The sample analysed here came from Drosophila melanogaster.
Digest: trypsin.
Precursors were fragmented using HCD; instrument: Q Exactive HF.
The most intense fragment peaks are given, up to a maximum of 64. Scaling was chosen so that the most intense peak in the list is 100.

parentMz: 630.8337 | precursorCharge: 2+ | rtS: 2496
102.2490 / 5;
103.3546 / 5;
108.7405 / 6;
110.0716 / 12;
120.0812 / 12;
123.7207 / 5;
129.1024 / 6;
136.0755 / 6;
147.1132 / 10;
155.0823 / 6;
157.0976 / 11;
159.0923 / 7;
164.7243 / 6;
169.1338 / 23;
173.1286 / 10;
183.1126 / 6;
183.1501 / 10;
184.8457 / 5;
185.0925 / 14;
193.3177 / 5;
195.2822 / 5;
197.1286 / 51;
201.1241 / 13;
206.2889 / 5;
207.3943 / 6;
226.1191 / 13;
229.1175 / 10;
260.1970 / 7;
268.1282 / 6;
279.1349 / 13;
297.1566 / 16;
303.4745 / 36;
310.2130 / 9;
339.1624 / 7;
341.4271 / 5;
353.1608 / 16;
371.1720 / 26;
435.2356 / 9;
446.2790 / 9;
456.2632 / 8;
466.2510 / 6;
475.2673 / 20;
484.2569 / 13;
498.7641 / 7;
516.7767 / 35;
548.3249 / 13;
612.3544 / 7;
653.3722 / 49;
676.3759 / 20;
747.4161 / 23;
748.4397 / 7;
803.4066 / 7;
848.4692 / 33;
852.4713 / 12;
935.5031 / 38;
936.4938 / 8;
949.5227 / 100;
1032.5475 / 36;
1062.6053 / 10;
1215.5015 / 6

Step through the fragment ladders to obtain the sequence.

With a charge of 2+, the precursor at m/z 630.8337 amounts to 1259.653 Da as a neutral molecule.

With water plus a proton (19.018) as the starting point, the y ladder from the C-terminus reads:
y2 279.1349: +260.1171 = perhaps L/I + M(+15.99), or P + Y (order unknown)
y3 435.2356: +156.1007 = R
y4 548.3249: +113.0893 = L/I
y5 676.3759: +128.0510 = Q
y6 747.4161: +71.0402 = A
y7 848.4692: +101.0531 = T
y8 935.5031: +87.0339 = S
y9 1032.5475: +97.0444 = P
Delta mass, final y ion to intact peptide (MH+): 228.11 = perhaps D + L/I, or E + V, or M + P (order unknown)

Together the steps give [gap 228.11]PSTAQLR[gap 260.1171], with each open stretch written as its mass. L = Leu or Ile.

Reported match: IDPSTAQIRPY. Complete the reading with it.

- ID: calculated 228.111, observed 228.11
- PY: calculated 260.116, observed 260.1171
Calculated mass 1259.651 Da; observed 1259.653 Da.

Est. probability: 99%
Fragment annotation: y_2 = 279.13; y_3 = 435.24; y_4 = 548.32; y_5 = 676.38; y_6 = 747.42; y_7 = 848.47; y_8 = 935.50; y_9 = 1032.55; y_9²⁺ = 516.78; b_2 = 229.12; a_2 = 201.12; immonium Y = 136.08